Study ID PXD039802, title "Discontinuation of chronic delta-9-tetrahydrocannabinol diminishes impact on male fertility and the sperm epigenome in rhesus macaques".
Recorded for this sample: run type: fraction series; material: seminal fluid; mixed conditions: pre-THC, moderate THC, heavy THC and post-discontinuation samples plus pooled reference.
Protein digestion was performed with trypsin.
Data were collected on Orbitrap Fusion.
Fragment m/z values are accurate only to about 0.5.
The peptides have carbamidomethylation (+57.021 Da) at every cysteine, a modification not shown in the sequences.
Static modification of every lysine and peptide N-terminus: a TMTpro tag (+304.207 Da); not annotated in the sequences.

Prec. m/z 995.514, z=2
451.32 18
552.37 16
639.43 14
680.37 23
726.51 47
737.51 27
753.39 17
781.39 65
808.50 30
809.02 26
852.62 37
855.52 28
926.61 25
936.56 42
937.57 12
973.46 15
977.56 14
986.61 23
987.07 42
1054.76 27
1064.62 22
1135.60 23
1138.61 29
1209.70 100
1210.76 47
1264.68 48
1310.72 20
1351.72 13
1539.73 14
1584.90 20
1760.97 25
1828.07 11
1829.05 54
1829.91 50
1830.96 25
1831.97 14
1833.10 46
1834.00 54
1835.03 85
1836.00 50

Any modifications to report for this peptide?
No.

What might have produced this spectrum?
TCNTPWAESSTK 0.99

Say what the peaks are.
451.32 y1 | 552.37 y2 | 639.43 y3 | 726.51 y4 | 855.52 y5 | 926.61 y6 | 1209.70 y8 | 1310.72 y9 | 1584.90 y11 | 680.37 b3 | 781.39 b4 | 1064.62 b6 | 1135.60 b7 | 1264.68 b8 | 1351.72 b9 | 1539.73 b11 | 753.39 a4 | 986.61 p-H2O++ | 1210.76 y8 isotope

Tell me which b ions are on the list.
b3, b4, b6, b7, b8, b9 and b11.

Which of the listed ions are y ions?
y1, y2, y3, y4, y5, y6, y8, y9 and y11.